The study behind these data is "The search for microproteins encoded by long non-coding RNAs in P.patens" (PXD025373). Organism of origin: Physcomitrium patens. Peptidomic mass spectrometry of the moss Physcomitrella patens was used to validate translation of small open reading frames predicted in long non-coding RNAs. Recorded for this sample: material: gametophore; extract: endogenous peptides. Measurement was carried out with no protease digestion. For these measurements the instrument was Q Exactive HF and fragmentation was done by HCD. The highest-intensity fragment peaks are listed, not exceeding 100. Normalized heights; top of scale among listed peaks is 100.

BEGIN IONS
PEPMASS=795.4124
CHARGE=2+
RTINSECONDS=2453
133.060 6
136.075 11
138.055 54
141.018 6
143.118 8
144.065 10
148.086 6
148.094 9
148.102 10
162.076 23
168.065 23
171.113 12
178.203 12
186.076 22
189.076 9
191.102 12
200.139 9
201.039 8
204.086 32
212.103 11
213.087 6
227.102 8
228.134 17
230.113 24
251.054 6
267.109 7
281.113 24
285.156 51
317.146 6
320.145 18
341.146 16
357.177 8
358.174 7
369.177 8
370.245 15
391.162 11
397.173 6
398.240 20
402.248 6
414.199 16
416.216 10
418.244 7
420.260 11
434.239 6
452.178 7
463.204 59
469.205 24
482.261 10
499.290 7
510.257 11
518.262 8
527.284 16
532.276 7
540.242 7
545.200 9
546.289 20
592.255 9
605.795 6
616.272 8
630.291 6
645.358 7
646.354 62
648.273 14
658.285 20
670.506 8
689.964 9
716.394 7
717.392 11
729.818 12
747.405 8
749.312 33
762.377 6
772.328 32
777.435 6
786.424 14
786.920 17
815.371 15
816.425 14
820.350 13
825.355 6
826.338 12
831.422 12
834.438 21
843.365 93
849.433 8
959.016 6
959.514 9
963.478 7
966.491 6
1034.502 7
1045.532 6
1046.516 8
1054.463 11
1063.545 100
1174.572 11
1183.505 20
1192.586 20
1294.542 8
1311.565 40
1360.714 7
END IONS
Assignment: GINIEPSYAVKTSPN (prob. 99%)
Modifications: none
Chemical formula: C70H112N18O24
Precursor mass error: +0.4 ppm
Matched intensity: 31%
Bond coverage: 11 of 14
Residues the ladder does not order: G1-I2, S7-Y8, K11-T12
Fragment ions: 133.060 = y1, 136.075 = imm. Y, 143.118 = a2, 171.113 = b2, 212.103 = y2-18, 213.087 = y2-17, 230.113 = y2, 285.156 = b3, 317.146 = y3, 357.177 = int(NIE), 370.245 = a4, 398.240 = b4, 499.290 = a5, 510.257 = b5-17, 518.262 = int(PSYAV), 527.284 = b5, 532.276 = y10^2+, 546.289 = y5, 645.358 = y6, 646.354 = int(PSYAVK), 716.394 = y7, 966.491 = y9, 1045.532 = y10-18, 1046.516 = y10-17, 1063.545 = y10, 1174.572 = y11-18, 1192.586 = y11, 1360.714 = b13
Probable second peptide in the scan: HEDYLNAPNEQFD, 2+, precursor 796.34. Ions: 267.109 = b2, 281.113 = y2, 545.200 = b4, 658.285 = b5, 749.312 = y6, 772.328 = b6, 820.350 = y7, 843.365 = b7, 1054.463 = b9, 1183.505 = b10, 1311.565 = b11